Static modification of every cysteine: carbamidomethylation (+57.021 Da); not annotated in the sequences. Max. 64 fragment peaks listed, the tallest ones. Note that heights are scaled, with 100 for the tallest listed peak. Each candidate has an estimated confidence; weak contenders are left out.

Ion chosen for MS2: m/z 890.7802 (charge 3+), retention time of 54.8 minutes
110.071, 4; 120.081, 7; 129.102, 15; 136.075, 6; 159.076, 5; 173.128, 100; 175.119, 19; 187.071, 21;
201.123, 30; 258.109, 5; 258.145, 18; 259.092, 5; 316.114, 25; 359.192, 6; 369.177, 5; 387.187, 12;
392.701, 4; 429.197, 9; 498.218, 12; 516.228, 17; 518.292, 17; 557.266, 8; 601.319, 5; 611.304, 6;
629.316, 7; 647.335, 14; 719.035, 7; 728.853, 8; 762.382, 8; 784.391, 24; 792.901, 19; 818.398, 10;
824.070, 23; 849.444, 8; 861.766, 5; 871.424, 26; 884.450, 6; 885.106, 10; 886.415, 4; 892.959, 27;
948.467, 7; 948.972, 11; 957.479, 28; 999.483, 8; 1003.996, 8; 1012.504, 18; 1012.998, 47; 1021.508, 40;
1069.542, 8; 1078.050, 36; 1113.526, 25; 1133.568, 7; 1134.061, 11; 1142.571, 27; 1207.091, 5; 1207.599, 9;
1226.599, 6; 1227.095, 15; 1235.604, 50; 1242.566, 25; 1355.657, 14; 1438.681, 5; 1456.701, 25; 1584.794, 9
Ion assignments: y1 +R at 175.119; y4 +TLE at 518.292; y5 +E at 647.335; y6 +H at 784.391; y6++ at 392.701; y7 +S at 871.424; y8 +Q at 999.483; y9 +N at 1113.526; y9++ at 557.266; y10 +E at 1242.566; y11 +L at 1355.657; y12 +T at 1456.701; y12++ at 728.853; y13 +K at 1584.794; y13++ at 792.901; y14++ +L at 849.444; y15++ +S at 892.959; y16++ +E at 957.479; y17++ +Q at 1021.508; y18++ +I at 1078.050; y19++ +E at 1142.571; y20++ +E at 1207.091; y21++ +G at 1235.604; y21+++ at 824.070; y22+++ +L at 861.766; b2 +SL at 201.123; b3 +G at 258.145; b4 +E at 387.187; b5 +E at 516.228; b6 +I at 629.316; b8 +QE at 886.415; b18++ at 1012.504; y12-H2O at 1438.681; y15-NH3++ at 884.450; y16-H2O++ at 948.467; y16-NH3++ at 948.972; y17-NH3++ at 1012.998; y18-NH3++ at 1069.542; y19-H2O++ at 1133.568; y19-NH3++ at 1134.061; y21-H2O++ at 1226.599; y21-NH3++ at 1227.095; b4-H2O at 369.177; b5-H2O at 498.218; b6-H2O at 611.304; a2 at 173.128; a4 at 359.192; a6 at 601.319; precursor-NH3+++ at 885.106; internal GE-CO at 159.076; internal GE at 187.071; internal QE at 258.109; internal EE at 259.092; internal GEE at 316.114; internal LGEE at 429.197; immonium H at 110.071; y20++ iso1 at 1207.599
Proposed peptides:
* SLGEEIQESLKTLENQSHETLER	0.99
Mass error: +1.6 ppm | Share of listed intensity explained: 94% | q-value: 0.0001 | Protein match: Nestin (NES, P48681) | Position in protein: 548-570 | Precursor neutral mass: 2669.319 Da | Order taken from the database: T20-E22

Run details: Sample from Homo sapiens. Recorded for this sample: material: right atrium biopsy; clinical group: mitral valve regurgitation; fraction: 12. Proteins were proteolysed with trypsin. Note that the data were acquired on Q Exactive with HCD fragmentation.